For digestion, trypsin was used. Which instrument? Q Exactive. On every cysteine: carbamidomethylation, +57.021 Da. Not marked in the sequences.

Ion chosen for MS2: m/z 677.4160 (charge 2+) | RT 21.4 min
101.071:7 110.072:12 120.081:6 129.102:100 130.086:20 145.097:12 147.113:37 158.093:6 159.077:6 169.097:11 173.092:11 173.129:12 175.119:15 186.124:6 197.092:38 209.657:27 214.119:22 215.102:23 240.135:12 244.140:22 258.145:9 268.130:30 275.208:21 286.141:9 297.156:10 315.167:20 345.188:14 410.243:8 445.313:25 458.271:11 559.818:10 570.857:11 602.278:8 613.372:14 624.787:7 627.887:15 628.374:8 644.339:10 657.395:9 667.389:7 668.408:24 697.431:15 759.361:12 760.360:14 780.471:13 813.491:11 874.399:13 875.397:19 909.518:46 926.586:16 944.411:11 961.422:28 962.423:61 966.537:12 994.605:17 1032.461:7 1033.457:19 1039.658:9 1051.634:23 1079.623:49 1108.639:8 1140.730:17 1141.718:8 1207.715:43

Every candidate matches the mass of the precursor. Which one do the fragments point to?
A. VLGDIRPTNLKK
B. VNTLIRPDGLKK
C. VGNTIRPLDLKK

The answer is VNTLIRPDGLKK, option B.

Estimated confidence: 0.99
Peak assignments: y1-H2O 129.10, y1-NH3 130.09, y1 147.11, a2 186.12, b2-NH3 197.09, b2 214.12, y2 275.21, internal DGL 286.14, b3-H2O 297.16, b3 315.17, b4-H2O 410.24, y4 445.31, y10++ 570.86, y11++ 627.89, y6 657.40, parent-H2O++ 668.41, b6 697.43, y7 813.49, b8 909.52, y8 926.59, b9 966.54, y9 1039.66, a10 1051.63, b10 1079.62, b11 1207.72